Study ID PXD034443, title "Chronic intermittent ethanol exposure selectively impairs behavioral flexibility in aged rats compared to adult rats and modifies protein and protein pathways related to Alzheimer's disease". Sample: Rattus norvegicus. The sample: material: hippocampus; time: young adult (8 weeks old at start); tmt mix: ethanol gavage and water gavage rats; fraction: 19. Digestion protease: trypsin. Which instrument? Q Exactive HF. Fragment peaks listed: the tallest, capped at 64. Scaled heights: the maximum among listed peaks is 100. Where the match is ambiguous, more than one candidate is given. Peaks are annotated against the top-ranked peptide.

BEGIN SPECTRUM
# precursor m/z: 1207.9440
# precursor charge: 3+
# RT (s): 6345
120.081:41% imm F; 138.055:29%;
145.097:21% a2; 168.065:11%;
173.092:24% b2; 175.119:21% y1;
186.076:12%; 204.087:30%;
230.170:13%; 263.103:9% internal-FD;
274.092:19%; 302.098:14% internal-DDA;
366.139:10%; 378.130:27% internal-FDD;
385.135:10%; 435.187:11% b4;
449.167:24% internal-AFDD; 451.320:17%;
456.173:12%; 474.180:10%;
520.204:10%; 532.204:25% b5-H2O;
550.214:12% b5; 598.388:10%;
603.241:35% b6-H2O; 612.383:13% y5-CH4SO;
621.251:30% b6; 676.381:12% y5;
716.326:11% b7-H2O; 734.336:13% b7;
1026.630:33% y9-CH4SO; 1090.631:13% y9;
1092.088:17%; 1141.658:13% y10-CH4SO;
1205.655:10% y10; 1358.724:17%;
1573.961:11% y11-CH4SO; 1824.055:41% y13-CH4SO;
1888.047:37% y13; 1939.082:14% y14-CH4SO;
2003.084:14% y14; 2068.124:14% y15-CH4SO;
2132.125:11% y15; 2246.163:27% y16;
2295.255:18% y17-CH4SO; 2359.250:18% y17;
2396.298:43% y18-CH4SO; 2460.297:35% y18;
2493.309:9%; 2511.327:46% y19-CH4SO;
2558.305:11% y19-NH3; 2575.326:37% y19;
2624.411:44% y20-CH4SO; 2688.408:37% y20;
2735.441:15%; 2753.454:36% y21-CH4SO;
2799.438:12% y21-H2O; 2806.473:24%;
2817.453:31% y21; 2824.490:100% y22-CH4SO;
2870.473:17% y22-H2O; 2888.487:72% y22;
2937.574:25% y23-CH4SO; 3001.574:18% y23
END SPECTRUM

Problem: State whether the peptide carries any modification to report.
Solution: Yes. To report: a TMTpro tag on K19 and oxidation on M25.

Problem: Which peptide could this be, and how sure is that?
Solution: TAFDDAIAELDTLNEDSYK[+304.2071]DSTLIM[+15.9949]QLLR [99%]

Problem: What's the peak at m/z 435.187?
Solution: m/z 435.187: b4, the first 4 residues (TAFD), charge 1+.

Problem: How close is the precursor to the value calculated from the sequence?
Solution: The m/z calculates to 1207.9437, so the error is +0.3 ppm.

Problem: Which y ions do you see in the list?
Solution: y1, y5, y9, y10, y13, y14, y15, y16, y17, y18, y19, y20, y21, y22 and y23.

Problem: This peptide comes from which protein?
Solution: 14-3-3 protein gamma (Ywhag, P61983), residues 199 to 227.